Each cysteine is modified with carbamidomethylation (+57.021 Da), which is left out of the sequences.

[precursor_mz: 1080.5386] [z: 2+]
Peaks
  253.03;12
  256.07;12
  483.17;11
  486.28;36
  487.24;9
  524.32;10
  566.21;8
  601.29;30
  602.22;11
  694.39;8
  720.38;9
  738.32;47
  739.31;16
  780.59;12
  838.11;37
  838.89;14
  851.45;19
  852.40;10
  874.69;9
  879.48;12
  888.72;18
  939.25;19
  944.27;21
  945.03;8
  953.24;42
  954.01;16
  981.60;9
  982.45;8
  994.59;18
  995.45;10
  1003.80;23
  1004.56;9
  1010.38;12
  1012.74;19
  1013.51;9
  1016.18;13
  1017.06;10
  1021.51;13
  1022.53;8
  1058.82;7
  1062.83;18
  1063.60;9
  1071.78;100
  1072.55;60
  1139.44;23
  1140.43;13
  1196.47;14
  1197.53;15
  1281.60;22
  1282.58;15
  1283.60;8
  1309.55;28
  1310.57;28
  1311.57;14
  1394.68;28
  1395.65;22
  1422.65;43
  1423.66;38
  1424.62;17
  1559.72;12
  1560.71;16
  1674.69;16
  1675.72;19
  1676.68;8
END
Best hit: ER[+10.0083]VEAVNMAEGIIHDTETK[+8.0142]
Probability: 99%
Formula: C77[13C]12H148N20[15N]6O33S
Intensity explained: 59%
Bonds covered: 12 of 18
From protein: Stress-70 protein, mitochondrial (HSPA9, P38646)
Residues: 577-595
Taxon: Homo sapiens
Neutral mass: 2159.063 Da
Fragment matches:
mz,ion
256.07,y2
486.28,y4
601.29,y5
738.32,y6
851.45,y7
1021.51,y9
1016.18,y18++
524.32,b4
694.39,b6
939.25,b8
1010.38,b9
1139.44,b10
1196.47,b11
1309.55,b12
1422.65,b13
1559.72,b14
1674.69,b15
838.11,b15++
953.24,b17++
720.38,y6-H2O
780.59,b14++ or a7
1071.78,p-H2O++
487.24,y4 13C
602.22,y5 13C
739.31,y6 13C
852.40,y7 13C
1022.53,y9 13C
1140.43,b10 13C
1310.57,b12 13C
1423.66,b13 13C
1675.72,b15 13C

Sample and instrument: The biological material was derived from Homo sapiens. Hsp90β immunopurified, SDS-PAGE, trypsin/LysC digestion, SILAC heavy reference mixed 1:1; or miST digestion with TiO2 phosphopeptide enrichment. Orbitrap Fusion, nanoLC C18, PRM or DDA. Instrument: Orbitrap Fusion. Fragment m/z values are accurate only to about 0.5.